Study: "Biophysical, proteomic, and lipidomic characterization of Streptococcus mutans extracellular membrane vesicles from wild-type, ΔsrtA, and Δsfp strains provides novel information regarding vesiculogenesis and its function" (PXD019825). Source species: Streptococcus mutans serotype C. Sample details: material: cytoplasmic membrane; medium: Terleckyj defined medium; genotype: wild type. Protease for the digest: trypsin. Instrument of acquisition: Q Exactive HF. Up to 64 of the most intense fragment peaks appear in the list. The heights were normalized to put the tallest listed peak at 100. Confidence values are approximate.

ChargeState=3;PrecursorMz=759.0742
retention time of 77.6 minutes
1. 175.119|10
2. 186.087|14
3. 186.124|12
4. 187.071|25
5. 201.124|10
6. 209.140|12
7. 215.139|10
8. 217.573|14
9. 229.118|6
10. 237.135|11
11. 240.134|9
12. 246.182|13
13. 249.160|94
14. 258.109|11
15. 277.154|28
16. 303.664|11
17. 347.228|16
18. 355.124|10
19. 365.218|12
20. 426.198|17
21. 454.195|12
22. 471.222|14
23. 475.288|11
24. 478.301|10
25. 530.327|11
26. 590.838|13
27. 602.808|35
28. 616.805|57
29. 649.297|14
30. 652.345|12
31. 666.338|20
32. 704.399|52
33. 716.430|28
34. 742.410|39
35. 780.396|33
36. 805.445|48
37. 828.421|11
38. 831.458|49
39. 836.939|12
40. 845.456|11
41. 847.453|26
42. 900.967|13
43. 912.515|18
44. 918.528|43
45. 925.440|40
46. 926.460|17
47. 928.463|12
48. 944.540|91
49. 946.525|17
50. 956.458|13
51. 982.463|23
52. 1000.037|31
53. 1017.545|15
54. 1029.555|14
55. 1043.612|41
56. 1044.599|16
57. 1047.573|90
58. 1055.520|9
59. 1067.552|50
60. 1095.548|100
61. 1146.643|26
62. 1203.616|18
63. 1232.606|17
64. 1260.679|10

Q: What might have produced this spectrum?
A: YIFTERN(+0.98)GIHVIDLQQTVK
Match confidence: 98%
Alternative assignments: none in contention

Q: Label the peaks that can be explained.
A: 201.124 is int(TV), 209.140 is int(HV-CO), 229.118 is int(ID), 237.135 is int(HV), 246.182 is y2, 249.160 is a2, 277.154 is b2, 347.228 is y3, 475.288 is y4, 590.838 is y10++, 616.805 is b10++, 666.338 is b11++, 716.430 is y6, 780.396 is b13++, 828.421 is b14-NH3++, 831.458 is y7, 836.939 is b14++, 900.967 is b15++, 925.440 is b7, 944.540 is y8, 982.463 is b8, 1000.037 is y17++, 1043.612 is y9, 1047.573 is y18-H2O++, 1067.552 is a9, 1095.548 is b9, 1232.606 is b10

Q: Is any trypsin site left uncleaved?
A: Total missed: 1 (after R6).

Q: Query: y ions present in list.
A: y2, y3, y4, y6, y7, y8, y9, y10 and y17.

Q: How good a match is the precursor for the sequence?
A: The computed m/z is 759.0742; the error is therefore 0.0 ppm.

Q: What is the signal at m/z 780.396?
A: mz=780.396; ion=b13++; description=the first 13 residues (YIFTERNGIHVID), charge 2+